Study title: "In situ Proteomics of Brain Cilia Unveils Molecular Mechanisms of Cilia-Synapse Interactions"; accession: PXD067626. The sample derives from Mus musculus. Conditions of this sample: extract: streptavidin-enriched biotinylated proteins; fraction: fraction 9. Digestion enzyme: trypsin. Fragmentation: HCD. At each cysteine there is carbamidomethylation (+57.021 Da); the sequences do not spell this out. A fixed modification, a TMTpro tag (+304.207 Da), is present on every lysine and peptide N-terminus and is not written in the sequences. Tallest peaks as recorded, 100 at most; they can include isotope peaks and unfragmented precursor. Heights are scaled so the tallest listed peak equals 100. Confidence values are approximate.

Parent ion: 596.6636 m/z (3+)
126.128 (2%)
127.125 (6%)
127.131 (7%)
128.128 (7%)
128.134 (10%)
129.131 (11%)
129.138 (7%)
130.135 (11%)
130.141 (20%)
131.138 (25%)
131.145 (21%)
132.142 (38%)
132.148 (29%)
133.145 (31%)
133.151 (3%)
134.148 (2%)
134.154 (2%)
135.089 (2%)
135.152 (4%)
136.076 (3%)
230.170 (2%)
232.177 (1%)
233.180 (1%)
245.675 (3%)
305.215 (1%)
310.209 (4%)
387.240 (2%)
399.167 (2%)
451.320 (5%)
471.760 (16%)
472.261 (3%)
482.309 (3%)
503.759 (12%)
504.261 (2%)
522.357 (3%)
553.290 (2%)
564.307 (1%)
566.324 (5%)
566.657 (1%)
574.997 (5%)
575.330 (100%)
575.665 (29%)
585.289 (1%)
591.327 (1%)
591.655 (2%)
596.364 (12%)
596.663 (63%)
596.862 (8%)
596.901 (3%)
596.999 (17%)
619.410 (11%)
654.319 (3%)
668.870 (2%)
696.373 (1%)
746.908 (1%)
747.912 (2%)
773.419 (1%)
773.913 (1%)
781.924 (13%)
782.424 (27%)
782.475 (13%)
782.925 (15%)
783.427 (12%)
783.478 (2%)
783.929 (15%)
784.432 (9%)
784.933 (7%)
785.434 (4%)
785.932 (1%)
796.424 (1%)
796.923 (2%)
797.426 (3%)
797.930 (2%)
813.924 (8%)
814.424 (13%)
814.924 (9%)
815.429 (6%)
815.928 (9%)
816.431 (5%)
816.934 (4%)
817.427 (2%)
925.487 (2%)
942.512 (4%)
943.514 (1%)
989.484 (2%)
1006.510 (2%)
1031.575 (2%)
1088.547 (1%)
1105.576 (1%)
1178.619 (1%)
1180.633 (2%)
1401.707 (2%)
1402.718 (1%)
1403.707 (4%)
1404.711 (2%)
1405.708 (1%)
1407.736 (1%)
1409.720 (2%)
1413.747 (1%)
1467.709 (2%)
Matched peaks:
126.128 reporter
127.125 reporter
127.131 reporter
128.128 reporter
128.134 reporter
129.131 reporter
129.138 reporter
130.135 reporter
130.141 reporter
131.138 reporter
131.145 reporter
132.142 reporter
132.148 reporter
133.145 reporter
133.151 reporter
134.148 reporter
134.154 reporter
135.152 reporter
136.076 imm Y
305.215 tag ion
310.209 y3^2
451.320 y1
503.759 b5^2
504.261 b5^2 13C
522.357 y2
575.330 precursor-CH4SO^3
575.665 precursor-CH4SO^3 13C
585.289 b6^2
591.327 b2-NH3
596.663 precursor^3
596.999 precursor^3 13C
619.410 y3
668.870 y8^2
782.475 y4
783.478 y4 13C
942.512 b5-CH4SO
943.514 b5-CH4SO 13C
989.484 b5-NH3
1006.510 b5
1105.576 b6-CH4SO
1180.633 y7
Call: M(+15.99)RPWDYPAK
Probability: 99%
Lower-ranked matches: n/a
Modified residues: oxidation on M1 | Elemental formula: C70[13C]14H128N16[15N]4O20S | Monoisotopic mass: 1786.9686 Da | Precursor error: +0.2 ppm | Bond coverage: 6 of 8 | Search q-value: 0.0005 | Protein match: Small ribosomal subunit protein mS34 (Mrps34, Q9JIK9) | Species: Mus musculus